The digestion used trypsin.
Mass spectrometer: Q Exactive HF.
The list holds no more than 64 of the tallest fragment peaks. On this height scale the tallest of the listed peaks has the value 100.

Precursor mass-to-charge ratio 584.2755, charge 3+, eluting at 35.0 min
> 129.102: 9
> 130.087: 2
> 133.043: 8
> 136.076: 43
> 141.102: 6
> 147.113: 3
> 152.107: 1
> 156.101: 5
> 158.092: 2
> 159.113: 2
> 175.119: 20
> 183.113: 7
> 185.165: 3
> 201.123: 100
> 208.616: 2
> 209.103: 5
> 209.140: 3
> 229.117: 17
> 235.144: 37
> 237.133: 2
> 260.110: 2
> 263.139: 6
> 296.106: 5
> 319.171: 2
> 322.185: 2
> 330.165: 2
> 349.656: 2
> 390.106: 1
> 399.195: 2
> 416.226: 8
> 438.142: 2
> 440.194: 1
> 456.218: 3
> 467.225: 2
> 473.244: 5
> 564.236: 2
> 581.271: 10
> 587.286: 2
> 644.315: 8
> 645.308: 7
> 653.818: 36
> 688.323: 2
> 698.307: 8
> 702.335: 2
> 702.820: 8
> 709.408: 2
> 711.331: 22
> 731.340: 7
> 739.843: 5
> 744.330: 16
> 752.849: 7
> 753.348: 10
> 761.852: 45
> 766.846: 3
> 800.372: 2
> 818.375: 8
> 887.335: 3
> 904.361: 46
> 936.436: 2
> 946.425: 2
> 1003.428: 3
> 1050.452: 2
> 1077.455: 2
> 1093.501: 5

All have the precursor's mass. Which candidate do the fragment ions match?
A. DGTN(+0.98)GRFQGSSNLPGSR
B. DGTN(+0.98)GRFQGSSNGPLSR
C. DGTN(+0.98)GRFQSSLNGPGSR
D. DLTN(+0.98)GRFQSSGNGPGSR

Result: D, DLTN(+0.98)GRFQSSGNGPGSR. Count of matched b and y ions: 5 for A, 2 for B, 6 for C and 17 for D.

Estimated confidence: high
Explained peaks: y1 (175.12), y3 (319.17), y4 (416.23), y4++ (208.62), y5 (473.24), y6 (587.29), y7 (644.32), y8 (731.34), y9 (818.38), y10 (946.43), y11 (1093.50), y13++ (653.82), y14++ (711.33), y15++ (761.85), b2 (229.12), b3 (330.17), b8++ (467.23), y1-NH3 (158.09), y4-NH3 (399.20), y5-NH3 (456.22), y9-H2O (800.37), y13-NH3++ (645.31), y14-H2O++ (702.34), y14-NH3++ (702.82), y15-H2O++ (752.85), y15-NH3++ (753.35), b9-NH3 (1003.43), a2 (201.12)